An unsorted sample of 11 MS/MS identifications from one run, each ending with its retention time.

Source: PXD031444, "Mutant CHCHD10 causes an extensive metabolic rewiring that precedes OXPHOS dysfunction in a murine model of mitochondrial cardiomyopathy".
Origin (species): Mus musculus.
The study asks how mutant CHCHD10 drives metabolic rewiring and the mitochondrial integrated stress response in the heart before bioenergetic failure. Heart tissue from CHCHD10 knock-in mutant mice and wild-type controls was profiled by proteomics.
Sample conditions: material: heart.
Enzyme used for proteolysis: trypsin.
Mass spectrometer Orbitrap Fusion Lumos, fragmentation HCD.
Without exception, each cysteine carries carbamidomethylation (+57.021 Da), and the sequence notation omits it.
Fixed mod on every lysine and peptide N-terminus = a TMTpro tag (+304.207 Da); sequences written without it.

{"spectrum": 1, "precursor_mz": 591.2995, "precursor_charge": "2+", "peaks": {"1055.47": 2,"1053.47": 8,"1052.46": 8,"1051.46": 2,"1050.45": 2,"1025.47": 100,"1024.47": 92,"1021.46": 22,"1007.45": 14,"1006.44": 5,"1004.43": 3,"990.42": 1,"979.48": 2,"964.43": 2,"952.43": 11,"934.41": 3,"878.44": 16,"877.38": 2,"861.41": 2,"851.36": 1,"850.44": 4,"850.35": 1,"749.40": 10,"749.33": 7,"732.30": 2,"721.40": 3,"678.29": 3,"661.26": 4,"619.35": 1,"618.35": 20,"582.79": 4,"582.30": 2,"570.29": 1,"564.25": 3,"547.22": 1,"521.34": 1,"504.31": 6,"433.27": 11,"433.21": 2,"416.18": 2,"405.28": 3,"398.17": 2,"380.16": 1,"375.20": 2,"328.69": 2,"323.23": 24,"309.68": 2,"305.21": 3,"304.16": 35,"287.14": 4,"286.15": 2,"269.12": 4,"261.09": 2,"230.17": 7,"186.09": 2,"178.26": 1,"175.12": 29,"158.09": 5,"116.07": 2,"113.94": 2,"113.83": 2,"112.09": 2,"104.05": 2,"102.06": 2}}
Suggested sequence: QANMEER (confidence 0.99)
Peaks accounted for: 102.06 [imm(E)], 104.05 [imm(M)], 112.09 [imm(R-NH3)], 158.09 [y1-NH3], 175.12 [y1], 286.15 [y2-H2O], 287.14 [y2-NH3], 304.16 [y2], 305.21 [tag ion], 405.28 [a1], 416.18 [y3-NH3], 433.21 [y3], 433.27 [b1], 504.31 [b2], 547.22 [y4-NH3], 564.25 [y4], 582.30 [prec-H2O 2+], 582.79 [prec-NH3 2+], 618.35 [b3], 661.26 [y5-NH3], 678.29 [y5], 721.40 [a4], 732.30 [y6-NH3], 749.33 [y6], 749.40 [b4], 850.44 [a5], 861.41 [b5-NH3], 878.44 [b5]
RT: 12.0 min

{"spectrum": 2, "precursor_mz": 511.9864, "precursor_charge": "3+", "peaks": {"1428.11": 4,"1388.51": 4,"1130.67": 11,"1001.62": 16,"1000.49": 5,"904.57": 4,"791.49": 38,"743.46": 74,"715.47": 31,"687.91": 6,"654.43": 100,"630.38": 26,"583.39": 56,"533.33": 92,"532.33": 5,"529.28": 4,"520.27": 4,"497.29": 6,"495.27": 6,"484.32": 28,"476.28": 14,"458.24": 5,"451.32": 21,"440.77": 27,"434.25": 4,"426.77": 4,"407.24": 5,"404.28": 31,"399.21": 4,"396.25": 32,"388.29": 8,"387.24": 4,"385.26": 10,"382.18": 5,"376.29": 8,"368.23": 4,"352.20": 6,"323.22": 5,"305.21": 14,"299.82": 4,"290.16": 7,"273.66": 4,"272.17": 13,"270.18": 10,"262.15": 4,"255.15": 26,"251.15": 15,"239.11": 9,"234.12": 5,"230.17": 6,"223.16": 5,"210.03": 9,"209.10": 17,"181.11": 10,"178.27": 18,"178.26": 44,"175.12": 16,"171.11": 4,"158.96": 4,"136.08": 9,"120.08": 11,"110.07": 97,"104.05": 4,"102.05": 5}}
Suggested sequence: VEPIHAVVLPR (confidence 0.99)
Peaks accounted for: 102.05 [imm(E)], 110.07 [imm(H)], 171.11 [internal AV], 175.12 [y1], 181.11 [internal HA-CO], 209.10 [internal HA], 223.16 [internal IH-CO], 251.15 [internal IH], 255.15 [y2-NH3], 270.18 [internal AVV], 272.17 [y2], 305.21 [tag ion], 368.23 [y3-NH3], 376.29 [a1], 385.26 [y3], 396.25 [y7 2+], 404.28 [b1], 407.24 [internal HAVV], 440.77 [b5 2+], 476.28 [b6 2+], 484.32 [y4], 533.33 [b2], 583.39 [y5], 630.38 [b3], 654.43 [y6], 715.47 [a4], 743.46 [b4], 791.49 [y7], 904.57 [y8], 1001.62 [y9], 1130.67 [y10]
RT: 53.2 min

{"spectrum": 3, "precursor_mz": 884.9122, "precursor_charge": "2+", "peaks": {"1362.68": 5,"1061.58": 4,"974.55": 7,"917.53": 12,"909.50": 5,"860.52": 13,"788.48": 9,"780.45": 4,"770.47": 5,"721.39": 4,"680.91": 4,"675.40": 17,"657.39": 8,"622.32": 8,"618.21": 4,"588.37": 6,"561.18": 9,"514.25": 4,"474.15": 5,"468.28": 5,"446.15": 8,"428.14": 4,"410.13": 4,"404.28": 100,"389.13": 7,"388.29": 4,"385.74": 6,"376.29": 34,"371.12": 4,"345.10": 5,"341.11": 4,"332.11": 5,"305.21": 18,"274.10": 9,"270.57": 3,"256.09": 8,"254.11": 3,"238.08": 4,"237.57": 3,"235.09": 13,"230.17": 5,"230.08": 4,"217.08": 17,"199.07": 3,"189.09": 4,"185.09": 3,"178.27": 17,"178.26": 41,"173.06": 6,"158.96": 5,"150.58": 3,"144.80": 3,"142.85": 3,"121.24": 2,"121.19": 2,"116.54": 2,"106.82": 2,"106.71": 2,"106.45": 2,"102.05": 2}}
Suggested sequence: VPSSLEGSEGDGDTD (confidence 0.90)
Peaks accounted for: 102.05 [imm(E)], 173.06 [internal GD], 185.09 [internal PS], 217.08 [y2-H2O], 230.08 [internal GDG], 235.09 [y2], 256.09 [internal EGS-H2O], 274.10 [internal EGS], 305.21 [tag ion], 332.11 [y3-H2O], 345.10 [internal GDGD], 376.29 [a1], 389.13 [y4-H2O], 404.28 [b1], 514.25 [internal PSSLE], 561.18 [y6-H2O], 588.37 [b3], 657.39 [b4-H2O], 675.40 [b4], 770.47 [b5-H2O], 788.48 [b5], 917.53 [b6], 974.55 [b7], 1061.58 [b8], 1362.68 [b11]
RT: 42.7 min

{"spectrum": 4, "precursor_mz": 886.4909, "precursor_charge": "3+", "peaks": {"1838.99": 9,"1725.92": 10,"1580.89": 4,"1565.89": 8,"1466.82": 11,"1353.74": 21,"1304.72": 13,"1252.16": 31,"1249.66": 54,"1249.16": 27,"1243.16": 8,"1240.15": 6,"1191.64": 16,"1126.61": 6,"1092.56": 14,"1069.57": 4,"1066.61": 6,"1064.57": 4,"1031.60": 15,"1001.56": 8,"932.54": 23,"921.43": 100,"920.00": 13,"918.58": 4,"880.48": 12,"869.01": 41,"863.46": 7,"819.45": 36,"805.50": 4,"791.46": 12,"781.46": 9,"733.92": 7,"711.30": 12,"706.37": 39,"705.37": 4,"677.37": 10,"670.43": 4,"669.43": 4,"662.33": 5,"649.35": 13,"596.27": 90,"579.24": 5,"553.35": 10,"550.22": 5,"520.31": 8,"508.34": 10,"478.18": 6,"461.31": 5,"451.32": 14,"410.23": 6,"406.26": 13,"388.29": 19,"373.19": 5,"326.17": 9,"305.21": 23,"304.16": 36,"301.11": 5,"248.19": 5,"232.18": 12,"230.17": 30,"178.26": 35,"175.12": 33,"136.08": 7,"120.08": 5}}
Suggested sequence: TNEGILCVIKPLDYEER (confidence 0.99)
Peaks accounted for: 136.08 [imm(Y)], 175.12 [y1], 301.11 [internal NEG], 304.16 [y2], 305.21 [tag ion], 326.17 [internal PLD], 373.19 [internal LCV], 406.26 [b1], 520.31 [b2], 579.24 [y4-NH3], 596.27 [y4], 649.35 [b3], 677.37 [y8 2+], 706.37 [b4], 711.30 [y5], 733.92 [y9 2+], 791.46 [a5], 805.50 [internal CVIK], 819.45 [b5], 863.46 [y11 2+], 869.01 [b10 2+], 880.48 [prec-H2O 3+], 920.00 [y12 2+], 921.43 [y7], 932.54 [b6], 1031.60 [b13 2+], 1064.57 [a7], 1069.57 [y15 2+], 1092.56 [b7], 1126.61 [y16 2+], 1191.64 [b8], 1304.72 [b9], 1353.74 [y8], 1466.82 [y9], 1565.89 [y10], 1725.92 [y11], 1838.99 [y12]
RT: 81.2 min

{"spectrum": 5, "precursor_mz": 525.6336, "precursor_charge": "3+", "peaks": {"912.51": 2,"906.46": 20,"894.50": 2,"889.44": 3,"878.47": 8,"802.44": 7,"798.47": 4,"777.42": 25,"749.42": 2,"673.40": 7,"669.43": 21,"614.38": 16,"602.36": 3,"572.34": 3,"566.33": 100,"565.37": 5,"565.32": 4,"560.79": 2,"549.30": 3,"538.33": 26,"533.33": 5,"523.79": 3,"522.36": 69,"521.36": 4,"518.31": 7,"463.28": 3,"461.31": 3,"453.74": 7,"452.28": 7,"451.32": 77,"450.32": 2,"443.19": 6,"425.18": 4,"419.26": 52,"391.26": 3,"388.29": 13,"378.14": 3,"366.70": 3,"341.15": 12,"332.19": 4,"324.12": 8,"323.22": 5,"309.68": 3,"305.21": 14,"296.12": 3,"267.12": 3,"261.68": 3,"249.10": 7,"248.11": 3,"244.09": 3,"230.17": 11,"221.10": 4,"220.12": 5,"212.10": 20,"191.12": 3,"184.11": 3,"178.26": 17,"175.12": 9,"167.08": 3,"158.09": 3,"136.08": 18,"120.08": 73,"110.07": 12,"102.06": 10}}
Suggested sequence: NFPNEFAK (confidence 0.99)
Peaks accounted for: 102.06 [imm(E)], 120.08 [imm(F)], 184.11 [internal PN-CO], 212.10 [internal PN], 244.09 [internal NE], 261.68 [y2 2+], 305.21 [tag ion], 341.15 [internal PNE], 391.26 [a1], 419.26 [b1], 451.32 [y1], 522.36 [y2], 538.33 [a2], 549.30 [b2-NH3], 566.33 [b2], 669.43 [y3], 749.42 [a4], 777.42 [b4], 798.47 [y4], 878.47 [a5], 889.44 [b5-NH3], 894.50 [y5-H2O], 906.46 [b5], 912.51 [y5]
RT: 56.2 min

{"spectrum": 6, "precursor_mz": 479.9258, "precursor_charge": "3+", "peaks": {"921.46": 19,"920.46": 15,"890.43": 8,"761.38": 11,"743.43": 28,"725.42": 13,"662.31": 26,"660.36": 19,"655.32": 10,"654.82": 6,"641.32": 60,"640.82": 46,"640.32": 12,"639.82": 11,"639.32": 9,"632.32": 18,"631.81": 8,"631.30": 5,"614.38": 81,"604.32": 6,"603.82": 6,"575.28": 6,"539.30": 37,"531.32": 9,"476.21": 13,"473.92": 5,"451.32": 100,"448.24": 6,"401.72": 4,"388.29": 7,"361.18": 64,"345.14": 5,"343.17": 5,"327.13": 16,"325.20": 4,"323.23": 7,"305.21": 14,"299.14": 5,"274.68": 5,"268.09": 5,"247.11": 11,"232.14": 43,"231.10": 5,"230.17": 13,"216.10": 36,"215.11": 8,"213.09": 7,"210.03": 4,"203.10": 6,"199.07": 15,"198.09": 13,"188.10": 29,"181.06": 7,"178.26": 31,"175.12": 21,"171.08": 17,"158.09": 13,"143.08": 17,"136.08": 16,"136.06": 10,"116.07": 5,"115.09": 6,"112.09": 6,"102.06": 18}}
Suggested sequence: SREVSVDEGR (confidence 0.99)
Peaks accounted for: 102.06 [imm(E)], 112.09 [imm(R-NH3)], 158.09 [y1-NH3], 175.12 [y1], 215.11 [y2-NH3], 232.14 [y2], 274.68 [b2 2+], 305.21 [tag ion], 343.17 [y3-H2O], 361.18 [y3], 473.92 [prec-H2O 3+], 476.21 [y4], 531.32 [b2-NH3], 539.30 [b7 2+], 575.28 [y5], 603.82 [b8 2+], 604.32 [b8 2+ iso1], 660.36 [b3-NH3], 662.31 [y6], 761.38 [y7], 890.43 [y8]
RT: 12.2 min

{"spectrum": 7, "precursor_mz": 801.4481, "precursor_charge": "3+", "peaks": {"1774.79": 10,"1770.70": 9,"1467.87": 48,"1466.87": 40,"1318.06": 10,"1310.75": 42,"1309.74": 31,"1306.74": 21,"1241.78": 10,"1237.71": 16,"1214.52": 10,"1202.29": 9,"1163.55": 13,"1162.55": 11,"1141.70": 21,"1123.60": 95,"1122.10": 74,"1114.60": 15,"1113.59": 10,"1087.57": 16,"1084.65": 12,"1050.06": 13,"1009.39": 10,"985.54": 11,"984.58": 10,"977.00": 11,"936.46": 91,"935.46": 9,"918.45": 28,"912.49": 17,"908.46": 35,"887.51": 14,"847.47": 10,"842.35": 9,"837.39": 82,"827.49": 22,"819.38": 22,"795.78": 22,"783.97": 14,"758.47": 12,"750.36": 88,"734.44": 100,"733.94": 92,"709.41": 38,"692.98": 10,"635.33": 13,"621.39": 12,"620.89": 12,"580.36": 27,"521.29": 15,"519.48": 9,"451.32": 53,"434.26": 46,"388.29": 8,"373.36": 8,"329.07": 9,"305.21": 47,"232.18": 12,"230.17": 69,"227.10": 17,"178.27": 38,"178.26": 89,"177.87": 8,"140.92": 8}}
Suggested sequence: ESNDSVPEVKEEK (confidence 0.99)
Peaks accounted for: 305.21 [tag ion], 434.26 [b1], 451.32 [y1], 521.29 [b2], 580.36 [y2], 620.89 [y5 2+], 621.39 [y5 2+ iso1], 635.33 [b3], 709.41 [y3], 733.94 [y7 2+], 734.44 [y7 2+ iso1], 750.36 [b4], 758.47 [internal PEVK], 795.78 [prec-NH3 3+], 819.38 [b5-H2O], 837.39 [b5], 847.47 [b10 2+], 887.51 [internal PEVKE], 908.46 [a6], 918.45 [b6-H2O], 936.46 [b6], 1141.70 [y4], 1162.55 [b8], 1163.55 [b8 iso1], 1466.87 [y7], 1467.87 [y7 iso1]
RT: 36.0 min

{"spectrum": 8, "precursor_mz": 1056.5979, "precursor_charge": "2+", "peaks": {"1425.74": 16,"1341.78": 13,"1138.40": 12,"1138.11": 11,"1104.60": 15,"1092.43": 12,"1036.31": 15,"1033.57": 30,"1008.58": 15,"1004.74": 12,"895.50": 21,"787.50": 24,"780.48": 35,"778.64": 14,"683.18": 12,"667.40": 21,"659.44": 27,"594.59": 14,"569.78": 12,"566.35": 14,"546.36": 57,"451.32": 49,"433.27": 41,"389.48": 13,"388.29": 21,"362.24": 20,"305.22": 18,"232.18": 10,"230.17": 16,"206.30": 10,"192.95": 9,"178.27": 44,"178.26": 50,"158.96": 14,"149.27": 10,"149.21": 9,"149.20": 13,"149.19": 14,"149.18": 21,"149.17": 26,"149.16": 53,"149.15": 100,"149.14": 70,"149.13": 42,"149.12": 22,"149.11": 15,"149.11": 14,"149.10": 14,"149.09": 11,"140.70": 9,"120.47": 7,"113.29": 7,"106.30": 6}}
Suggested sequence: GALLQMDAIDLTDK (confidence 0.99)
Peaks accounted for: 305.22 [tag ion], 362.24 [b1], 433.27 [b2], 451.32 [y1], 546.36 [b3], 566.35 [y2], 659.44 [b4], 667.40 [y3], 780.48 [y4], 787.50 [b5], 895.50 [y5], 1008.58 [y6], 1033.57 [b7], 1104.60 [b8]
RT: 88.1 min

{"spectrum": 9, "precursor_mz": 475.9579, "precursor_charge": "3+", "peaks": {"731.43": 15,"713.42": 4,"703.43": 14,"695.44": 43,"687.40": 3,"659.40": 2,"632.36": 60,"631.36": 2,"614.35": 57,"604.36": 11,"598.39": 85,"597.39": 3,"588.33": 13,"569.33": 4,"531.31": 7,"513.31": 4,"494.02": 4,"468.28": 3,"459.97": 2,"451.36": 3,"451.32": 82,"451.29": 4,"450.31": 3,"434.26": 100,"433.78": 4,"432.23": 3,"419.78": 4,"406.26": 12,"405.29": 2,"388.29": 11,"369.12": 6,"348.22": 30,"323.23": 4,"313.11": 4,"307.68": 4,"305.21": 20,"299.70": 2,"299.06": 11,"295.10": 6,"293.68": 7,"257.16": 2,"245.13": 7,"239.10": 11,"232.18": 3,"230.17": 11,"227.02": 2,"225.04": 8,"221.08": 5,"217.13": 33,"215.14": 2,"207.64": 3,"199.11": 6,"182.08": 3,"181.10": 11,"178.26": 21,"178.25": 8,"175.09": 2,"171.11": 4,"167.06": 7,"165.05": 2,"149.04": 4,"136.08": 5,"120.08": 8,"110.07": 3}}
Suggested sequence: EPTVPFK (confidence 0.98)
Peaks accounted for: 120.08 [imm(F)], 171.11 [internal PT-CO], 181.10 [internal PT-H2O], 199.11 [internal PT], 217.13 [internal PF-CO], 245.13 [internal PF], 299.70 [y2 2+], 305.21 [tag ion], 348.22 [y3 2+], 406.26 [a1], 434.26 [b1], 451.32 [y1], 531.31 [b2], 598.39 [y2], 604.36 [a3], 614.35 [b3-H2O], 632.36 [b3], 695.44 [y3], 703.43 [a4], 713.42 [b4-H2O], 731.43 [b4]
RT: 55.0 min

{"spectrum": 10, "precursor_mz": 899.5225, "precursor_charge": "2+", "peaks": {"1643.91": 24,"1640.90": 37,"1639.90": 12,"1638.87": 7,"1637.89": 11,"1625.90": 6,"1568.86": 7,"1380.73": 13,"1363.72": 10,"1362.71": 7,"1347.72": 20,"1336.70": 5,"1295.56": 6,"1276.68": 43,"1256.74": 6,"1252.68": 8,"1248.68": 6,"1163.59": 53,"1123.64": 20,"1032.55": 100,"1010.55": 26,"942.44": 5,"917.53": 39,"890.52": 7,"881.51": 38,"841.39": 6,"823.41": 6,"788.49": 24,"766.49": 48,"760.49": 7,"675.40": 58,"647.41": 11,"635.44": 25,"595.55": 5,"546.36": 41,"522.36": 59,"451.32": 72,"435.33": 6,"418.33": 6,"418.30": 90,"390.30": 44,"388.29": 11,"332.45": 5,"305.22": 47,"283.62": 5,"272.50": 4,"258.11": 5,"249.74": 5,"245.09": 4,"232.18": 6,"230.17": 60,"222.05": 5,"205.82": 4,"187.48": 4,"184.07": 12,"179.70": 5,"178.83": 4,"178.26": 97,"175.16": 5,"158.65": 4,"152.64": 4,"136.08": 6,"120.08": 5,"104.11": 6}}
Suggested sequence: IQELEDMLAK (confidence 0.99)
Peaks accounted for: 258.11 [internal QE], 305.22 [tag ion], 390.30 [a1], 418.30 [b1], 451.32 [y1], 522.36 [y2], 546.36 [b2], 635.44 [y3], 647.41 [a3], 675.40 [b3], 760.49 [a4], 766.49 [y4], 788.49 [b4], 881.51 [y5], 890.52 [prec-H2O 2+], 917.53 [b5], 1010.55 [y6], 1032.55 [b6], 1123.64 [y7], 1163.59 [b7], 1248.68 [a8], 1252.68 [y8], 1276.68 [b8], 1347.72 [b9], 1363.72 [y9-NH3], 1380.73 [y9]
RT: 98.6 min

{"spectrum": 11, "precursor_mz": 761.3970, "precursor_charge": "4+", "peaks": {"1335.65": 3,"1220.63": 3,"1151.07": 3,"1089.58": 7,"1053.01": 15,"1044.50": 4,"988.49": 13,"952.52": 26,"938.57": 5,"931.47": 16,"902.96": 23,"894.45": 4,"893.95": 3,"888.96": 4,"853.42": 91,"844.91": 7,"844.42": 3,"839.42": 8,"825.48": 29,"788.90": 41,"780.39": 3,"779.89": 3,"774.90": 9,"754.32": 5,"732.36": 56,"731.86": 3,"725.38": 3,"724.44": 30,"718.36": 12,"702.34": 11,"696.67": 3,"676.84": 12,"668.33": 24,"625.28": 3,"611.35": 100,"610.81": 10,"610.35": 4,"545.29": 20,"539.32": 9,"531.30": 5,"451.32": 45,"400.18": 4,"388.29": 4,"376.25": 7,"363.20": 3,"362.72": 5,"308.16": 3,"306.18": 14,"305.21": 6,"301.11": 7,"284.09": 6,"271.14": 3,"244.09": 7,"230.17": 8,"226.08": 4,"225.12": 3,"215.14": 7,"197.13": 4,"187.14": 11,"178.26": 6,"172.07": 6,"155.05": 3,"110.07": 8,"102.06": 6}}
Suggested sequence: AYWQVHMDQLEVGNELTLCK (confidence 0.99)
Peaks accounted for: 102.06 [imm(E)], 110.07 [imm(H)], 172.07 [internal GN], 187.14 [internal LT-CO], 197.13 [internal LT-H2O], 215.14 [internal LT], 244.09 [internal DQ], 271.14 [internal VGN], 301.11 [internal GNE], 305.21 [tag ion], 306.18 [y2 2+], 362.72 [y3 2+], 376.25 [b1], 400.18 [internal EVGN], 451.32 [y1], 539.32 [b2], 545.29 [b6 2+], 610.81 [b7 2+], 611.35 [y2], 668.33 [b8 2+], 724.44 [y3], 725.38 [y10-NH3 2+], 732.36 [b9 2+], 779.89 [b10-H2O 2+], 780.39 [b10-NH3 2+], 788.90 [b10 2+], 825.48 [y4], 844.42 [b11-H2O 2+], 844.91 [b11-NH3 2+], 853.42 [b11 2+], 893.95 [b12-H2O 2+], 894.45 [b12-NH3 2+], 902.96 [b12 2+], 931.47 [b13 2+], 938.57 [y5], 952.52 [b5], 988.49 [b14 2+], 1044.50 [b15-NH3 2+], 1053.01 [b15 2+], 1089.58 [b6], 1151.07 [b17-H2O 2+], 1220.63 [b7], 1335.65 [b8]
RT: 86.5 min